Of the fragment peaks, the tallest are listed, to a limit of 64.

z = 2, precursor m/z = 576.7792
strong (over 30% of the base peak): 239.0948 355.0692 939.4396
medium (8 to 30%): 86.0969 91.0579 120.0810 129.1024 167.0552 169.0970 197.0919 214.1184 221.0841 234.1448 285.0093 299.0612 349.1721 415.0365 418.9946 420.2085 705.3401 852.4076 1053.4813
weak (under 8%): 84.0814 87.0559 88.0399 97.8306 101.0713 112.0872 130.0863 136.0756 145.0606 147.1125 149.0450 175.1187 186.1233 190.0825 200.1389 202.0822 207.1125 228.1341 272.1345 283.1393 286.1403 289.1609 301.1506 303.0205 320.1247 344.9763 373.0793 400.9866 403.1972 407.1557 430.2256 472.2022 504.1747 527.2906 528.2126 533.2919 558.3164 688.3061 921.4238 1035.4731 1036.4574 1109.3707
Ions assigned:
84.08,imm K-17
86.10,imm L/I
87.06,imm N
88.04,imm D
120.08,imm F
129.10,y1-18
130.09,y1-17
147.11,y1
186.12,a2
197.09,b2-17
214.12,b2
234.14,y2
283.14,b3-18
301.15,b3
349.17,y3
407.16,internal-SFD[Carbamidomethyl]
420.21,y4
472.20,internal-D[Carbamidomethyl]LAD
533.29,y5
705.34,y6
852.41,y7
921.42,y8-18
939.44,y8
1035.47,y9-18
1036.46,y9-17
1053.48,y9
Best candidate: VNSFD[Carbamidomethyl]LADSK (prob. 90%)
Precursor mass error: -1.8 ppm
Explained intensity: 41%
Residues the ladder does not order: none

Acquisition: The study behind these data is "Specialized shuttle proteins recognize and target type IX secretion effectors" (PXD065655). Taxon: Flavobacterium johnsoniae. Conditions of this sample: strain: CJ1827 (streptomycin-resistant derivative of ATCC 17061); material: cell lysate; medium: Casitone Yeast Extract (CYE); extract: anti-GFP co-immunoprecipitation after DSSO cross-linking. Digestion was done with trypsin. The data come from Q Exactive Plus. Fragment peaks have been charge-reduced to 1+ wherever their charge could be determined.